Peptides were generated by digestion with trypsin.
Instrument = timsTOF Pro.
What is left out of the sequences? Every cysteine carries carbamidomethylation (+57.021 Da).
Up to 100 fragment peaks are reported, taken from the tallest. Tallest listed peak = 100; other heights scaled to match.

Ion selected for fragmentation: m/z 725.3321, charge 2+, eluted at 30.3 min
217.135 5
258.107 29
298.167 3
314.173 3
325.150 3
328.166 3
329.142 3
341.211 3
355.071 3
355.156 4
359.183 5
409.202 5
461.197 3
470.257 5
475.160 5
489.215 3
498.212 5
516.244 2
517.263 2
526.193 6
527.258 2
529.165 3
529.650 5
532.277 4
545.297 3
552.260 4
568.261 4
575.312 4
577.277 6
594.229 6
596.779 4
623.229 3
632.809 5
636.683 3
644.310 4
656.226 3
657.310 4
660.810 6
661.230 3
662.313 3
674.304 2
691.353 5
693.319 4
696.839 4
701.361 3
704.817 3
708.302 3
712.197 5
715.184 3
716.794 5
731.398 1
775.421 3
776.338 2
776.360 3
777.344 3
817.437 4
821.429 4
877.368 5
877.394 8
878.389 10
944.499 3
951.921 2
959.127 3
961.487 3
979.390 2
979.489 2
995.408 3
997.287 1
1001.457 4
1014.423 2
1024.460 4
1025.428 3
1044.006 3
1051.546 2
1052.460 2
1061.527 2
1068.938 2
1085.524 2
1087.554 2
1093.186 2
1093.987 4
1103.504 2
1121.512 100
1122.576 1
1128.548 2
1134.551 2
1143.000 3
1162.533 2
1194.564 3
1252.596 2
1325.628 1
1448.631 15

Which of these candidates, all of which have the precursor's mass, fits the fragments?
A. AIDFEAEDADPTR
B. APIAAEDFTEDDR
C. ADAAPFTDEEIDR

ADAAPFTDEEIDR, labeled C.

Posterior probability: 99%
Ion assignments:
532.28,y4
776.34,y6
877.39,y7
1024.46,y8
1121.51,y9
596.78,y10++
258.11,b3
329.14,b4
674.30,b7
1103.50,y9-H2O
552.26,y9-H2O++